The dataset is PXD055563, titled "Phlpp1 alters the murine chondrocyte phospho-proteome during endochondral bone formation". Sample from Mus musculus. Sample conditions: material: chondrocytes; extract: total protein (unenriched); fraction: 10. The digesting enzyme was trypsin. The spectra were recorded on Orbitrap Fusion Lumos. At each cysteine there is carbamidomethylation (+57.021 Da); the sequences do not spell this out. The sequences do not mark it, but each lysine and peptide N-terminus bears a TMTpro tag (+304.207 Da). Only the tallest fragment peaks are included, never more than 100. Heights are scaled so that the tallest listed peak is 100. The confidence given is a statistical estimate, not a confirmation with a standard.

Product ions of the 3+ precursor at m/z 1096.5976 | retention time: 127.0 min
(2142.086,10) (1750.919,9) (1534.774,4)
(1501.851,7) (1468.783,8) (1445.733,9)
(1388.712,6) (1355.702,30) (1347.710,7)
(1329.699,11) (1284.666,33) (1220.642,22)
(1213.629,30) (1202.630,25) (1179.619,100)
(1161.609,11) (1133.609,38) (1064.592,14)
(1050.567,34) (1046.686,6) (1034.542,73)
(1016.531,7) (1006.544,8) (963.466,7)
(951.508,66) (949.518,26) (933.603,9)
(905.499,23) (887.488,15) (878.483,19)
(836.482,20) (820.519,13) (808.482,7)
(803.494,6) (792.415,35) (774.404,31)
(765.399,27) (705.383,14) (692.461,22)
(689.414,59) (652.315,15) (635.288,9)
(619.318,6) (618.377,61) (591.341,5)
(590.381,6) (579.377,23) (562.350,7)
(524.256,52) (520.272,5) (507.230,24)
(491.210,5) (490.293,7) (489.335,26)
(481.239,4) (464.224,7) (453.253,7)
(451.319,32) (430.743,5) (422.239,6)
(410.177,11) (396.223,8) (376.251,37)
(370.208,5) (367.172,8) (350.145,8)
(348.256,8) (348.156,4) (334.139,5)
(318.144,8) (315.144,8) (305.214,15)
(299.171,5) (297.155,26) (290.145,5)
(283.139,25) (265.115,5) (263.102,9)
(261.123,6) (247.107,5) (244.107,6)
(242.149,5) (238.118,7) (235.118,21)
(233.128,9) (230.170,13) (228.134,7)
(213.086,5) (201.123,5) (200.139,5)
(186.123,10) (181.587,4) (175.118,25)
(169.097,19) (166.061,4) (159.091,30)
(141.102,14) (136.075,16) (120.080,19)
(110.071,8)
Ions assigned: y1 +K 451.32; y2 +Q 579.38; y3 +L 692.46; y4 +Q 820.52; y5 +L 933.60; y6 +L 1046.69; b1 +A 376.25; b2 +N 490.29; b3 +T 591.34; b4 +N 705.38; b5 +S 792.42; b6 +L 905.50; b7 +E 1034.54; b8 +V 1133.61; b9 +S 1220.64; b12 +WGA 1534.77; y2-NH3 562.35; y4-NH3 803.49; b5-H2O 774.40; b6-H2O 887.49; b7-H2O 1016.53; b9-H2O 1202.63; b10-H2O 1388.71; b11-H2O 1445.73; a1 348.26; a7 1006.54; internal GAV 228.13; internal AVA 242.15; internal GAVA 299.17; internal WGA 315.14; internal QLQ 370.21; imm Y 136.08; imm W 159.09; tag ion 305.21
Peptide matches:
1) ANTNSLEVSWGAVATADSYLLQLQK (firm)
PTMs: only the fixed ones
Molecular formula: C134[13C]14H237N33[15N]4O46
Precursor mass error: +0.5 ppm
Share of listed intensity explained: 35%
Bond coverage: 16 of 24
Order taken from the database: W10-A12, V13-Y19